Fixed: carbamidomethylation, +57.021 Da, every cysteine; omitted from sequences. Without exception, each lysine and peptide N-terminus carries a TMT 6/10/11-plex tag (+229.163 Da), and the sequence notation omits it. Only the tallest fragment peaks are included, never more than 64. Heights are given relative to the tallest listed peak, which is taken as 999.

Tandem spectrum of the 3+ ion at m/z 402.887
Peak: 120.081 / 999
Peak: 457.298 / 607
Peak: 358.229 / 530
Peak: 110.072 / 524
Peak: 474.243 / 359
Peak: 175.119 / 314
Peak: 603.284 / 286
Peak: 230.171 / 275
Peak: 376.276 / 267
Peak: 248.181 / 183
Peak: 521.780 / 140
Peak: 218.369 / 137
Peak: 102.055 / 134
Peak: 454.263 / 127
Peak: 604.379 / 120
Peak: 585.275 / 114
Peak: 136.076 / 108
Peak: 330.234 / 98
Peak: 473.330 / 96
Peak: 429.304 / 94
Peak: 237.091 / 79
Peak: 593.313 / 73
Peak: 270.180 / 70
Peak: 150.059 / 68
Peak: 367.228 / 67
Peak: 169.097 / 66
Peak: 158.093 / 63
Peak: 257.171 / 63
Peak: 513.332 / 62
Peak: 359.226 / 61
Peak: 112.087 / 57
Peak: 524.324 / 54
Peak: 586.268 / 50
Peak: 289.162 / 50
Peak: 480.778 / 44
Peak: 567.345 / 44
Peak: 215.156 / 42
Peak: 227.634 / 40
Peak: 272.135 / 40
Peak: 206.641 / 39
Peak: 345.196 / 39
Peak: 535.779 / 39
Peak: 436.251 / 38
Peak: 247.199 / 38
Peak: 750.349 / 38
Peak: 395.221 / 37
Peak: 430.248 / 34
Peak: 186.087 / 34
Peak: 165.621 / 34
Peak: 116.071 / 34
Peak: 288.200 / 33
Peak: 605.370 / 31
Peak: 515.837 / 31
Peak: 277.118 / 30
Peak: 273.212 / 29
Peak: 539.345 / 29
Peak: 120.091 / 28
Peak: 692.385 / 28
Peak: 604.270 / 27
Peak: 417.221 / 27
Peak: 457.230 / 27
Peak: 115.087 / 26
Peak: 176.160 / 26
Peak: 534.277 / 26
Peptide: QVFEGQNR - very high, 99%
PTMs: only the fixed ones | Bond coverage: 7 of 7 | Species: Rattus norvegicus | Observed mass: 1205.639 Da
Fragment assignments: [(102.055, "imm(E)"), (112.087, "imm(R-NH3)"), (120.081, "imm(F)"), (158.093, "y1-NH3"), (175.119, "y1"), (186.087, "internal GQ"), (230.171, "intact tag"), (272.135, "y2-NH3"), (277.118, "internal FE"), (289.162, "y2"), (330.234, "a1"), (358.229, "b1"), (417.221, "y3"), (429.304, "a2"), (457.298, "b2"), (474.243, "y4"), (585.275, "y5-H2O"), (603.284, "y5"), (750.349, "y6")]

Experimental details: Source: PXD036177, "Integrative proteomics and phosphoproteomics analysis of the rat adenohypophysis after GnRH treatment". The sample material stems from Rattus norvegicus. Digestion enzyme: trypsin. Instrument and fragmentation method: Q Exactive HF, HCD.